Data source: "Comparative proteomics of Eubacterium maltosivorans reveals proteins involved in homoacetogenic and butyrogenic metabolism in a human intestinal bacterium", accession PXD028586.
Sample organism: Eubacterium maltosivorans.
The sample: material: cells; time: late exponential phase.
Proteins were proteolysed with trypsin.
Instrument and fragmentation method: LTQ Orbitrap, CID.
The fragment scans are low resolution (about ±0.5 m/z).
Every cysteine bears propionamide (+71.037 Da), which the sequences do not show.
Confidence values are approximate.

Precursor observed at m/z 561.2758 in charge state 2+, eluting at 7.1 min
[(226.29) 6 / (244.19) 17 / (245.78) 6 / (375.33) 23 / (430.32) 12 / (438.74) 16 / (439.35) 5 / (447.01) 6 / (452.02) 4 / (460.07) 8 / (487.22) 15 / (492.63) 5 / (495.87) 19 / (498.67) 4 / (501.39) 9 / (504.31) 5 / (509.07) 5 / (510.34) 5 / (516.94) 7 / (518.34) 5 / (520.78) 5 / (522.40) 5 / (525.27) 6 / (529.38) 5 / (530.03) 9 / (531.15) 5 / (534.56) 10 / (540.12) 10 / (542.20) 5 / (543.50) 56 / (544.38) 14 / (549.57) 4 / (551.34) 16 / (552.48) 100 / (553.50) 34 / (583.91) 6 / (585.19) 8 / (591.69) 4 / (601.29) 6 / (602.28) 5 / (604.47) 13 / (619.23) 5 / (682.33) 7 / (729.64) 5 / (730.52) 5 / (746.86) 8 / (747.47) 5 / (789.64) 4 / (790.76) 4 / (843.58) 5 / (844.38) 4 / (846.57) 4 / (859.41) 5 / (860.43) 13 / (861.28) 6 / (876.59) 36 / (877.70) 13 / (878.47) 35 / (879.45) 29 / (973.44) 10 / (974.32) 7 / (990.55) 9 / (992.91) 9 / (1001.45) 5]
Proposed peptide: MNSNATKMPK 99%
Chemical formula: C45H80N14O15S2 | Precursor error: +0.1 ppm | Matched intensity: 45% | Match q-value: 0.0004 | Protein match: Large ribosomal subunit protein uL13 (rplM, A0A4V1GM15) | Protein positions: 1-10 | Organism: Eubacterium maltosivorans | Measured neutral mass: 1120.537 Da | Order taken from the database: N4-A5, T6-K7, P9-K10
Annotation:
244.19  y2
375.33  y3
604.47  y5
789.64  y7
876.59  y8
438.74  y8^2
990.55  y9
495.87  y9^2
518.34  b5
747.47  b7
878.47  b8
226.29  y2-H2O
430.32  b4-NH3
601.29  b6-H2O
860.43  b8-H2O
552.48  parent-H2O^2
861.28  b8-H2O 13C
877.70  y8 13C